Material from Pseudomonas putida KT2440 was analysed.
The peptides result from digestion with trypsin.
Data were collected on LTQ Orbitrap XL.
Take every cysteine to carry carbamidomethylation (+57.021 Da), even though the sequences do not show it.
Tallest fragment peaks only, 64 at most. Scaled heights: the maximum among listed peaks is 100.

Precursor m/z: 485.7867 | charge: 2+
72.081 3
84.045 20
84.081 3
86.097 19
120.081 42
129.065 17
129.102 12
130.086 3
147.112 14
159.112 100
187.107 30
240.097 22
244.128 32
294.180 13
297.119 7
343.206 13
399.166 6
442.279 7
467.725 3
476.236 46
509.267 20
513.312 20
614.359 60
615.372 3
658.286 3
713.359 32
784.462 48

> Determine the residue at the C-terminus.
Arginine, symbol R.

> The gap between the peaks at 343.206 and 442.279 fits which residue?
The separation is 99.073, consistent with valine (V) at residue mass 99.068.

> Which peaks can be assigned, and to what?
{"y_3 +PAR": 343.206, "y_4 +V": 442.279, "y_5 +A": 513.312, "y_6 +T": 614.359, "y_8 +GL": 784.462, "b_2 +SV": 187.107, "b_3 +G": 244.128, "a_2": 159.112, "V immonium": 72.081, "L/I immonium": 86.097}

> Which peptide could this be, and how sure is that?
SVGLTAVPAR (prob. 99%)

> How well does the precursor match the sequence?
Calculated m/z 485.7876 implies an error of -1.9 ppm.

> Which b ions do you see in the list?
b2 and b3.

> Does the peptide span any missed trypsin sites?
Count: 0.